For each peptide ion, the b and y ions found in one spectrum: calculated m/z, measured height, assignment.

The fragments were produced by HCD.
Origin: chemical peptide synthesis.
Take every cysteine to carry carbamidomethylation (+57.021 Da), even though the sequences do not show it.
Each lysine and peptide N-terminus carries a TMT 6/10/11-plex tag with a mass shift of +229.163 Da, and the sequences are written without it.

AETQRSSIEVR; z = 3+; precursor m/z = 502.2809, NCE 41
[
175.119 <67> (y(1));
274.187 <100> (y(2));
301.207 <16> (b(1));
403.230 <15> (y(3));
408.232 <10> (b(5)++);
423.743 <2> (y(7)++);
430.250 <35> (b(2));
451.748 <2> (b(6)++);
487.773 <3> (y(8)++);
495.264 <26> (b(7)++);
516.314 <11> (y(4));
531.298 <20> (b(3));
538.296 <24> (y(9)++);
551.806 <18> (b(8)++);
603.346 <27> (y(5));
616.328 <57> (b(9)++);
659.356 <12> (b(4));
665.862 <10> (b(10)++);
690.378 <37> (y(6));
902.489 <1> (b(6));
989.521 <1> (b(7));
1231.648 <1> (b(9))
]

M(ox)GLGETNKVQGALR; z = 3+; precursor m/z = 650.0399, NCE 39
[
175.119 <100> (y(1));
288.203 <6> (y(2));
359.240 <6> (y(3));
377.206 <9> (b(1));
416.262 <17> (y(4));
500.827 <11> (y(7)++);
544.320 <26> (y(5));
547.311 <6> (b(3));
557.848 <26> (y(8)++);
604.333 <3> (b(4));
608.372 <40> (y(9)++);
643.389 <20> (y(6));
653.365 <14> (b(8)++);
672.893 <6> (y(10)++);
701.404 <31> (y(11)++);
702.900 <3> (b(9)++);
733.375 <6> (b(5));
757.946 <17> (y(12)++);
786.457 <91> (y(13)++);
830.958 <9> (b(12)++);
1114.689 <3> (y(8));
1571.907 <3> (y(13))
]

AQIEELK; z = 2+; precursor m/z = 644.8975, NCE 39
[
301.207 <78> (b(1));
376.276 <86> (y(1));
429.266 <100> (b(2));
489.360 <54> (y(2));
542.350 <36> (b(3));
618.402 <44> (y(3));
671.393 <47> (b(4));
747.445 <50> (y(4));
800.435 <64> (b(5));
860.529 <31> (y(5));
913.519 <28> (b(6));
988.588 <21> (y(6))
]

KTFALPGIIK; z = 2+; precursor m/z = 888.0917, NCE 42
[
376.276 <100> (y(1));
489.360 <43> (y(2));
510.336 <17> (b(5)++);
602.444 <9> (y(3));
659.465 <9> (y(4));
688.476 <28> (b(2));
756.518 <92> (y(5));
835.544 <53> (b(3));
869.602 <9> (y(6));
906.581 <88> (b(4));
940.639 <5> (y(7));
1019.665 <49> (b(5));
1173.740 <11> (b(7));
1188.755 <3> (y(9));
1286.824 <6> (b(8));
1399.908 <3> (b(9))
]

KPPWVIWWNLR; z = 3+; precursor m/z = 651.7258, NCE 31
[
175.119 <40> (y(1));
294.218 <100> (b(1)++);
342.744 <20> (b(2)++);
484.310 <60> (b(4)++);
533.844 <80> (b(5)++);
587.428 <80> (b(1));
588.325 <20> (y(4));
590.386 <80> (b(6)++);
683.426 <40> (b(7)++);
683.875 <80> (y(10)++);
774.405 <60> (y(5));
833.487 <20> (b(9)++);
887.489 <60> (y(6));
986.557 <40> (y(7));
1269.689 <20> (y(9));
1366.742 <60> (y(10))
]

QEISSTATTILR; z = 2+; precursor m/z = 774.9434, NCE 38
[
175.119 <100> (y(1));
288.203 <12> (y(2));
358.229 <46> (b(1));
401.287 <5> (y(3));
487.271 <53> (b(2));
502.335 <4> (y(4));
600.355 <20> (b(3));
603.382 <2> (y(5));
674.420 <3> (y(6));
687.387 <11> (b(4));
774.419 <7> (b(5));
862.499 <4> (y(8));
875.467 <7> (b(6));
946.504 <7> (b(7));
949.531 <10> (y(9));
1047.552 <4> (b(8));
1062.615 <7> (y(10));
1148.600 <5> (b(9));
1191.658 <3> (y(11));
1374.768 <5> (b(11))
]